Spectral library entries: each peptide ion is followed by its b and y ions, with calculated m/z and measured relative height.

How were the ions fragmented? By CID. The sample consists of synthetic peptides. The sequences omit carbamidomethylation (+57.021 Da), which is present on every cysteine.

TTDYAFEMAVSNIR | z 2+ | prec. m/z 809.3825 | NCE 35
288.203 7 y2
318.130 4 b3
402.246 26 y3
460.237 1 y8++
481.193 3 b4
489.278 100 y4
552.230 11 b5
569.290 1 y10++
588.346 43 y5
650.821 1 y11++
659.383 36 y6
699.298 10 b6
708.335 3 y12++
758.859 1 y13++
790.424 33 y7
828.341 10 b7
919.467 34 y8
959.382 15 b8
1030.419 21 b9
1066.535 43 y9
1129.487 42 b10
1137.572 18 y10
1216.519 14 b11
1300.635 4 y11
1330.562 4 b12
1415.662 4 y12
1443.646 7 b13

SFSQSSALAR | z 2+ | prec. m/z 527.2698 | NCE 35
175.119 5 y1
235.108 29 b2
246.156 14 y2
259.158 1 y5++
322.140 8 b3
359.240 13 y3
366.704 2 y7++
410.220 42 y8++
430.277 15 y4
450.198 9 b4
483.754 6 y9++
517.309 25 y5
537.230 5 b5
604.341 55 y6
624.262 5 b6
695.299 5 b7
732.400 18 y7
808.384 9 b8
819.432 100 y8
879.421 6 b9
966.500 1 y9

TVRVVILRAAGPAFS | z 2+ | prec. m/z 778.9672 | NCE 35
253.118 5 y2
324.155 1 y3
357.224 11 b3
391.268 1 b7++
421.208 5 y4
445.248 4 y9++
456.293 6 b4
469.319 12 b8++
478.230 6 y5
504.837 8 b9++
540.356 7 b10++
549.267 4 y6
551.324 6 y11++
555.361 12 b5
568.867 8 b11++
617.393 7 b12++
620.304 8 y7
652.912 17 b13++
668.445 16 b6
678.909 37 y13++
726.446 100 b14++
728.443 9 y14++
781.529 4 b7
889.489 14 y9
937.631 6 b8
1002.573 21 y10
1008.668 2 b9
1079.705 2 b10
1101.641 32 y11
1136.726 1 b11
1200.710 39 y12
1233.779 1 b12
1304.816 3 b13
1356.811 2 y13
1451.885 1 b14

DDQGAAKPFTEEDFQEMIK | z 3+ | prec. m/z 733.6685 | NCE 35
231.061 2 b2
260.197 6 y2
359.120 8 b3
391.237 7 y3
392.185 2 b8++
398.207 4 y6++
416.141 6 b4
465.719 1 b9++
487.178 12 b5
516.243 3 b10++
520.242 17 y8++
520.280 17 y4
558.215 14 b6
580.765 6 b11++
584.763 5 y9++
635.287 12 y10++
645.286 21 b12++
648.339 19 y5
686.310 12 b7
702.799 23 b13++
757.348 24 y12++
776.334 10 b14++
783.363 4 b8
795.407 18 y6
821.395 34 y13++
840.363 12 b15++
856.914 68 y14++
892.432 24 y15++
904.884 14 b16++
910.434 28 y7
920.943 100 y16++
930.432 9 b9
970.404 23 b17++
984.972 10 y17++
1026.946 62 b18++
1031.479 6 b10
1039.476 20 y8
1042.486 2 y18++
1160.522 5 b11
1168.519 4 y9
1269.567 1 y10
1289.564 1 b12
1404.591 1 b13
1513.688 1 y12
1551.660 1 b14

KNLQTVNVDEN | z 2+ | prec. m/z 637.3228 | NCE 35
243.145 2 b2
262.103 6 y2
293.171 1 b5++
356.229 6 b3
377.130 32 y3
399.727 1 b7++
449.261 4 b8++
476.199 14 y4
484.288 24 b4
506.775 4 b9++
571.296 31 b10++
585.336 15 b5
590.242 80 y5
684.404 100 b6
689.310 13 y6
790.358 32 y7
798.447 21 b7
897.515 73 b8
918.416 7 y8
1012.542 23 b9
1031.500 2 y9
1141.585 30 b10
1145.543 1 y10

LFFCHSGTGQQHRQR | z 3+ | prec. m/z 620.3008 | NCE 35
175.119 1 y1
230.143 1 y3++
261.160 8 b2
303.178 1 y2
353.163 1 b5++
408.228 4 b3
425.189 6 b7++
455.242 2 y7++
459.279 1 y3
504.224 1 b9++
505.766 8 y8++
568.253 4 b10++
568.259 4 b4
577.792 16 y10++
596.338 3 y4
632.282 1 b11++
646.322 36 y11++
700.812 1 b12++
705.318 4 b5
724.396 2 y5
726.337 42 y12++
778.862 2 b13++
792.350 6 b6
799.871 100 y13++
842.892 3 b14++
849.371 1 b7
852.455 2 y6
873.406 8 y14++
909.476 1 y7
950.419 1 b8
1007.440 1 b9
1010.524 1 y8
1067.545 1 y9
1135.499 1 b10
1263.557 1 b11

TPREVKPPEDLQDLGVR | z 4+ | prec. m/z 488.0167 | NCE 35
166.108 1 y3++
175.119 2 y1
199.108 1 b2
222.650 2 y4++
270.161 1 b7+++
274.187 4 y2
280.164 3 y5++
292.164 1 b5++
302.512 1 b8+++
331.209 68 y3
344.193 7 y6++
345.526 1 b9+++
355.209 1 b3
356.211 5 b6++
383.868 3 b10+++
400.735 2 y7++
404.737 1 b7++
421.563 26 b11+++
444.293 12 y4
453.264 1 b8++
456.249 1 y12+++
464.249 79 b12+++
484.251 1 b4
517.785 3 b9++
532.286 1 y14+++
540.286 33 b14+++
559.293 48 b15+++
559.320 48 y5
575.299 30 b10++
583.320 2 b5
584.320 3 y15+++
616.671 1 y16+++
619.822 1 y11++
631.841 38 b11++
683.870 1 y12++
687.378 10 y6
695.870 16 b12++
711.415 1 b6
733.404 1 y13++
753.383 100 b13++
800.462 1 y7
808.468 1 b7
809.925 1 b14++
905.520 1 b8
924.502 1 y16++

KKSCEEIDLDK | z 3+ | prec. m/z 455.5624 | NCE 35
129.102 3 b2++
147.113 25 y1
252.634 1 b4++
257.197 5 b2
262.140 11 y2
302.171 18 y5++
317.155 3 b5++
344.229 5 b3
366.692 3 y6++
375.224 76 y3
381.676 16 b6++
431.214 9 y7++
438.218 40 b7++
490.251 87 y4
495.732 44 b8++
504.260 3 b4
511.229 3 y8++
552.274 6 b9++
603.335 84 y5
609.787 72 b10++
618.792 100 y10++
633.302 6 b5
732.377 24 y6
762.345 10 b6
861.420 6 y7
875.429 1 b7
990.456 1 b8
1108.483 1 y9

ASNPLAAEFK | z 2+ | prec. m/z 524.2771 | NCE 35
147.113 1 y1
159.076 2 b2
273.119 6 b3
283.153 1 y5++
294.181 7 y2
339.695 1 y6++
370.172 2 b4
388.221 8 y7++
423.224 8 y3
445.243 65 y8++
483.256 4 b5
488.759 5 y9++
494.261 12 y4
554.293 4 b6
565.298 12 y5
625.330 3 b7
678.382 5 y6
754.373 5 b8
775.435 100 y7
889.478 20 y8
901.441 2 b9
976.510 1 y9

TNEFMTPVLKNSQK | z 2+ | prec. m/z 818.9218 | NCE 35
275.171 1 y2
345.140 8 b3
362.203 3 y3
457.277 4 y8++
476.246 11 y4
492.209 8 b4
507.801 3 y9++
573.321 3 y10++
581.302 1 b10++
604.341 14 y5
623.249 6 b5
638.324 6 b11++
646.855 23 y11++
711.376 26 y12++
717.425 15 y6
724.297 10 b6
745.869 3 b13++
768.398 7 y13++
821.350 1 b7
913.547 100 y8
920.418 3 b8
1014.594 53 y9
1033.502 7 b9
1145.635 31 y10
1161.597 2 b10
1275.640 6 b11
1292.703 13 y11
1362.672 4 b12
1421.746 3 y12
1490.731 4 b13